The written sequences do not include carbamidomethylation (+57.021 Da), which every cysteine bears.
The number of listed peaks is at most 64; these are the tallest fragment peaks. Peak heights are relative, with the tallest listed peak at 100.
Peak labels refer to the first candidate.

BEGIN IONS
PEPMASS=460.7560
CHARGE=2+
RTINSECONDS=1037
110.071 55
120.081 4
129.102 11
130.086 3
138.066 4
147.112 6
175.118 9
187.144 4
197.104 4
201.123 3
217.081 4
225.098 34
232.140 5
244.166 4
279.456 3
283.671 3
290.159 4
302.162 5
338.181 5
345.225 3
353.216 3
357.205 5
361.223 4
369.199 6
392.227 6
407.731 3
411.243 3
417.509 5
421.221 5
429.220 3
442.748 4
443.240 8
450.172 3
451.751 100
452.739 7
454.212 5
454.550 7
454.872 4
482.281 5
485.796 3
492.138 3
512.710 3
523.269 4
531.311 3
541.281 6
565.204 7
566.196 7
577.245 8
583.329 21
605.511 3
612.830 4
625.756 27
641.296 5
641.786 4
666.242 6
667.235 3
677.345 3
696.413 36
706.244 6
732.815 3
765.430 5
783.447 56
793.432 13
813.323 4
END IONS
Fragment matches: 175.118 (y1 +R); 232.140 (y2 +G); 369.199 (y3 +H); 482.281 (y4 +I); 583.329 (y5 +T); 696.413 (y6 +L); 783.447 (y7 +S); 392.227 (y7^2+); 225.098 (b2 +HS); 338.181 (b3 +L); 765.430 (y7-18); 421.221 (b4-18); 197.104 (a2); 451.751 (precursor-18^2+); 201.123 (int(SL)); 110.071 (imm H)
Interpretation: HSLTIHGR [0.99]
Mass error: -1.5 ppm | Intensity explained: 59% | Order not shown by the fragments: none

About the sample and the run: Experimental condition: run type: standard. Fragmentation mode: HCD. These are synthetic peptides, not a digest.